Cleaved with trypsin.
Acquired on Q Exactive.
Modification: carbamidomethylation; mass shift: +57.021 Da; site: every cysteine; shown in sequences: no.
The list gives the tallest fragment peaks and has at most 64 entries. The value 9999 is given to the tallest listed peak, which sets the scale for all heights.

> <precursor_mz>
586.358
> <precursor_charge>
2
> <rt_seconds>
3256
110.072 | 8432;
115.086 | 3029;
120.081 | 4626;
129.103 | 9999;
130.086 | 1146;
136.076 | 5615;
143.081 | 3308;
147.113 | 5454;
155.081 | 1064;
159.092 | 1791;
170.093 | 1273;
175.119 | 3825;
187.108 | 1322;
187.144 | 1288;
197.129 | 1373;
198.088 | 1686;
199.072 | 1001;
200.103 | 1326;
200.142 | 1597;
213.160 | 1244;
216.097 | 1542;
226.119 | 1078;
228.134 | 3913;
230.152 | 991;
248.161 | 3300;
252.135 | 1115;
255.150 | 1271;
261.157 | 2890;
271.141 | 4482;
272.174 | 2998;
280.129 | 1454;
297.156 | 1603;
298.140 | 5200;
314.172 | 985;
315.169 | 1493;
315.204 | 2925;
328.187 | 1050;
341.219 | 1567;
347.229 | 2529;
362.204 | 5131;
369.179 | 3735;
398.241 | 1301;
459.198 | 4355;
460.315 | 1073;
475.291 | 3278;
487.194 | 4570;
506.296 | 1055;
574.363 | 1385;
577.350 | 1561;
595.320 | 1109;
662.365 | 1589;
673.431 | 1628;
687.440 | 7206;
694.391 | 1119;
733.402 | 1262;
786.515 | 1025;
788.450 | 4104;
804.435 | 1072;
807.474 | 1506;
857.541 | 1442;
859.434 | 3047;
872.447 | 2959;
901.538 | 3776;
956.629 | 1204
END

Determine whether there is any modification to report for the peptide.
Modifications to report: none.

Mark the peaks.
{"129.103": "y1-H2O", "130.086": "y1-NH3", "147.113": "y1", "198.088": "b2-H2O", "199.072": "b2-NH3", "216.097": "b2", "228.134": "internal AVG", "230.152": "y2-H2O", "248.161": "y2", "297.156": "b3-H2O", "298.140": "b3-NH3", "315.169": "b3", "341.219": "internal GAVI", "347.229": "y3", "369.179": "b4-NH3", "460.315": "y4", "577.350": "precursor-H2O(2+)", "595.320": "b7-H2O", "687.440": "y7", "694.391": "b8-H2O", "786.515": "y8", "807.474": "b9-H2O", "857.541": "y9", "956.629": "y10"}

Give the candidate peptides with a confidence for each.
QSVAVGAVIVTK, confident
Further peaks fit a co-eluting peptide: AAQLDVVITNK/2 at m/z 586.34, with b2 143.081, y2 261.157, b3 271.141, y3 362.204, y4 475.291, y7 788.450, y8 901.538